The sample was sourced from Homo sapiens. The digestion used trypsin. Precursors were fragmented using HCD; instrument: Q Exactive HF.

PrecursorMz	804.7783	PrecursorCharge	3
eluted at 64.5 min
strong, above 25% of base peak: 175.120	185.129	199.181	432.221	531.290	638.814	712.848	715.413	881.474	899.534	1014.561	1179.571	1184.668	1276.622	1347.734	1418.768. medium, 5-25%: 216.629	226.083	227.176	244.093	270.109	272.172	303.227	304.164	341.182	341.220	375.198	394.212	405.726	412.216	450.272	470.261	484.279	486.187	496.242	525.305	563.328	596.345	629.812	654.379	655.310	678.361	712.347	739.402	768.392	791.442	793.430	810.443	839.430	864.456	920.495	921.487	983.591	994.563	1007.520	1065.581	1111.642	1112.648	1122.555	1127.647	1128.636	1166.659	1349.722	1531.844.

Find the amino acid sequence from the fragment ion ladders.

With a charge of 3+, the precursor at m/z 804.7783 amounts to 2411.313 Da as a neutral molecule.

From the C-terminus, the y series, with water plus one proton (19.018) as its origin:
y1 175.120: +156.102 = R
y2 304.164: +129.044 = E
y3 375.198: +71.034 = A
y4 432.221: +57.023 = G
y5 531.290: +99.069 = V
y(n) 715.413: +184.123 = a gap, perhaps A + L/I
y(n) 899.534: +184.121 = a gap, perhaps A + L/I
y(n) 1014.561: +115.027 = D
y(n) 1127.647: +113.086 = L/I
y(n) 1184.668: +57.021 = G
y(n) 1347.734: +163.066 = Y
y(n) 1418.768: +71.034 = A
y(n) 1531.844: +113.076 = L/I
Step from the last y ion to MH+: 880.48 = a gap (residues unknown)

b series from the N-terminal end, starting value H+ (1.007):
b2 227.176: +226.169 = perhaps L/I + L/I
b3 341.220: +114.044 = N
b4 470.261: +129.041 = E
b(n) 739.402: +269.141 = a gap (residues unknown)
b(n) 810.443: +71.041 = A
b(n) 881.474: +71.031 = A
b(n) 994.563: +113.089 = L/I

Sequence with mass gaps: (226.169 Da)NE(269.141 Da)AALAYGLD(184.121 Da)(184.123 Da)VGAER. L stands for leucine or isoleucine, which have the same mass.

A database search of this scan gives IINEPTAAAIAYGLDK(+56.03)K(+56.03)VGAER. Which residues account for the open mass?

II weighs 226.168, for the gap of 226.169.
PTA weighs 269.138, for the gap of 269.141.
K(+56.03) weighs 184.121, for the gap of 184.121.
K(+56.03) weighs 184.121, for the gap of 184.123.
Total: 2411.306 Da calculated, 2411.313 Da from the precursor.

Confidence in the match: fairly high, 90%
Labelled peaks:
175.12 → y1
304.16 → y2
375.20 → y3
432.22 → y4
531.29 → y5
715.41 → y6
899.53 → y7
450.27 → y7^2
1014.56 → y8
1127.65 → y9
1184.67 → y10
1347.73 → y11
1418.77 → y12
1531.84 → y13
227.18 → b2
341.22 → b3
470.26 → b4
739.40 → b7
810.44 → b8
881.47 → b9
994.56 → b10
1166.66 → y10-H2O
793.43 → y14-NH3^2
864.46 → b9-NH3
199.18 → a2
185.13 → int(AI)
226.08 → int(NE-H2O)
244.09 → int(NE)
341.18 → int(PTAA)
484.28 → int(DK(+56.03)K(+56.03))
525.31 → int(PTAAAI)